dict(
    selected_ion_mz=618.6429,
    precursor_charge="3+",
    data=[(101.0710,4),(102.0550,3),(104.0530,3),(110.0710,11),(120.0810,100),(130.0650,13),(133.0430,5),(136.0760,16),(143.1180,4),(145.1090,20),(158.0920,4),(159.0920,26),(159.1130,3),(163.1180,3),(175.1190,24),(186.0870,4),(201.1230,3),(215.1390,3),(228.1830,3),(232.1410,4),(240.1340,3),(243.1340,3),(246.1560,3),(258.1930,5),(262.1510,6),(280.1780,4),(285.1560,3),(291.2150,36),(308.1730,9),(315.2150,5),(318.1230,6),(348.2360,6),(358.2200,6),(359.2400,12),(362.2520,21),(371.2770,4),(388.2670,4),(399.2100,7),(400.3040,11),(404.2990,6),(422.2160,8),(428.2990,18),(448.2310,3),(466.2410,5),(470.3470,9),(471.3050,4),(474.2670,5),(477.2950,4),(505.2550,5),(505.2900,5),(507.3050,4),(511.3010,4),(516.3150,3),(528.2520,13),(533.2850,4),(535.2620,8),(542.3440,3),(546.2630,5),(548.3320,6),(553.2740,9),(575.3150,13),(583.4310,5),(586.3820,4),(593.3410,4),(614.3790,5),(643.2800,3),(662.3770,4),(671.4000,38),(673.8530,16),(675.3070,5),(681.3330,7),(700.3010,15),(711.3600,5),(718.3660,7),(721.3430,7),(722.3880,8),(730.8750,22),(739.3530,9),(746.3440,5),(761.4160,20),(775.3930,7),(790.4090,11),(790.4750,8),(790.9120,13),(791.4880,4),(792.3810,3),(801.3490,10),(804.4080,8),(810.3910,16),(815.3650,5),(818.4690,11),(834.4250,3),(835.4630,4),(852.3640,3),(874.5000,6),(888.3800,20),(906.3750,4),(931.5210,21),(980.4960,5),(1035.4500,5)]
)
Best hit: [+144.1021]-GAGTDEAC[+57.0215]LIEIFASR - 0.95
Chemical formula: C76[13C]3H128N21[15N]O27S
Theoretical neutral mass: 1852.9111 Da
Bond coverage: 9 of 15
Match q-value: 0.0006
Protein: Annexin A11 (Anxa11, P97384)
Location: 285-300
Order not fixed by the main ion series: G1-D5, I12-A14
Peak identities: 102.0550 (immonium E), 120.0810 (immonium F), 133.0430 (immonium C(cam)), 145.1090 (cleaved tag), 158.0920 (y1-17), 175.1190 (y1), 262.1510 (y2), 528.2520 (b5-18), 546.2630 (b5), 593.3410 (y5), 675.3070 (b6), 722.3880 (y6), 746.3440 (b7), 835.4630 (y7), 906.3750 (b8), 931.5210 (y8-17)

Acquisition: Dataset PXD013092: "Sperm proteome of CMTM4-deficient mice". Sample source (organism): Mus musculus. Conditions of this sample: material: sperm; itraq mix: Cmtm4 knockout and wild type. Protein cleavage by trypsin. Tandem mass spectra were obtained on Q Exactive.